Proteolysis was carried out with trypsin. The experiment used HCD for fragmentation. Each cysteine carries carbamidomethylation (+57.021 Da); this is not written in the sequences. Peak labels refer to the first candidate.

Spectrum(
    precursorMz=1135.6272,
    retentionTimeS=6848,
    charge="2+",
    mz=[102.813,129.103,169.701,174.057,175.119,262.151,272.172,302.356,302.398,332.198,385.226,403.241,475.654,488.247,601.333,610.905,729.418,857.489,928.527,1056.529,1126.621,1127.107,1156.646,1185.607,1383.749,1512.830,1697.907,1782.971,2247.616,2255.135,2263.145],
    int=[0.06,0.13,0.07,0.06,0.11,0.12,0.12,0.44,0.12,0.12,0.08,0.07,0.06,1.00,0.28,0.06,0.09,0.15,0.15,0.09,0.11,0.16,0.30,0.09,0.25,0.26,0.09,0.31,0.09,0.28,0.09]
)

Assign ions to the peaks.
175.119 is y(1) | 262.151 is y(2) | 488.247 is y(4) | 601.333 is y(5) | 729.418 is y(6) | 857.489 is y(8) | 928.527 is y(9) | 1156.646 is y(11) | 1383.749 is y(13) | 1512.830 is y(14) | 332.198 is b(3) | 1782.971 is b(17) | 1126.621 is prec-H2O++ | 1127.107 is prec-NH3++

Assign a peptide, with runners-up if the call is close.
LFALAELENIEVAGAKIPESR
ID confidence: 99%

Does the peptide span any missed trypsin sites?
The missed-cleavage count is 1, with no cut after K16.